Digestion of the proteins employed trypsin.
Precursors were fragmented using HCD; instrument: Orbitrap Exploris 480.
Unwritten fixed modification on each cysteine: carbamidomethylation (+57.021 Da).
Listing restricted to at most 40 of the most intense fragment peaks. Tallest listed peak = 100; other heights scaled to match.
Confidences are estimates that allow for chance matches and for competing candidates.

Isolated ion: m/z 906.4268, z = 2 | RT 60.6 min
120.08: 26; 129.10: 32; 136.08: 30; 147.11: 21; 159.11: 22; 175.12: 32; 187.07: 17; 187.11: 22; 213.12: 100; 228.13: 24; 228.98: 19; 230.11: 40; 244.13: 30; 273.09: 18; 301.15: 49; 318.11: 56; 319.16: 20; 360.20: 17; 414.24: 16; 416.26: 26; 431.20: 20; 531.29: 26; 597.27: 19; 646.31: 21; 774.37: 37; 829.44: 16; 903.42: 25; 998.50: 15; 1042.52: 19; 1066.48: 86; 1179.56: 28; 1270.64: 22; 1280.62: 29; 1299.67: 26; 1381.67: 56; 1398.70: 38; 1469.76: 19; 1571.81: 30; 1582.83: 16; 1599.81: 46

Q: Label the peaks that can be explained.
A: 175.12 = y1+ +R, 416.26 = y3+ +IQ, 531.29 = y4+ +D, 646.31 = y5+ +N(+0.98), 774.37 = y7+ +GA, 903.42 = y8+ +E, 1066.48 = y9+ +Y, 1179.56 = y10+ +I, 1280.62 = y11+ +T, 1381.67 = y12+ +T, 187.07 = b2+ +DA, 318.11 = b3+ +M, 431.20 = b4+ +I, 136.08 = imm(Y)

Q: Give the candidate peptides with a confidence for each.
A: DAMITTIYEGAN(+0.98)DIQR
Estimated confidence: 0.99

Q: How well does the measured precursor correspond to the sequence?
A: The calculated m/z equals 906.4276; accordingly, the error equals -0.9 ppm.

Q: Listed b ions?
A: b2, b3 and b4.